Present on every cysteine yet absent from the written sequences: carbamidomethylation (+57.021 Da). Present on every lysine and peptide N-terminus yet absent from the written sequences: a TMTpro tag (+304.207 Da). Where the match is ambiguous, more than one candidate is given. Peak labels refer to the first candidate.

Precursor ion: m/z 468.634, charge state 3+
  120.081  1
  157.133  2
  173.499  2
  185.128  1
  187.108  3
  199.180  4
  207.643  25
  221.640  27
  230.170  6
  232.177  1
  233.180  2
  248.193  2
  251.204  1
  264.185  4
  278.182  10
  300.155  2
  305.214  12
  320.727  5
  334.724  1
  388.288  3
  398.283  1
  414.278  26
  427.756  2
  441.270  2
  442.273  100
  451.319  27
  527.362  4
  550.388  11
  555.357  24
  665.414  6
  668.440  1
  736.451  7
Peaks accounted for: y1 +K 451.319, y2 +V 550.388, y3 +D 665.414, y4 +A 736.451, b1 +H 442.273, b1^2 221.640, b2 +L 555.357, b2^2 278.182, b3 +I 668.440, b3^2 334.724, b5^2 +AD 427.756, a1 414.278, a2 527.362, int. IA-CO 157.133, int. IA 185.128, int. IAD 300.155, cleaved tag 305.214
ID: HLIADVK (0.99)
PTMs: only the fixed ones | Molecular formula: C52[13C]14H112N12[15N]4O16 | Calculated monoisotopic mass: 1402.8793 Da | Backbone bonds with an ion: 6 of 6 | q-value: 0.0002 | Protein match: Solute carrier family 15 member 2 (Slc15a2, Q63424) | Location: 291-297 | Organism: Rattus norvegicus | Order taken from the database: none

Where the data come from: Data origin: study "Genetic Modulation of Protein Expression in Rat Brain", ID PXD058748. The material is from Rattus norvegicus. The sample: material: whole brain. The peptides come from proteins digested with trypsin. Mass spectrometer Orbitrap Fusion, fragmentation HCD.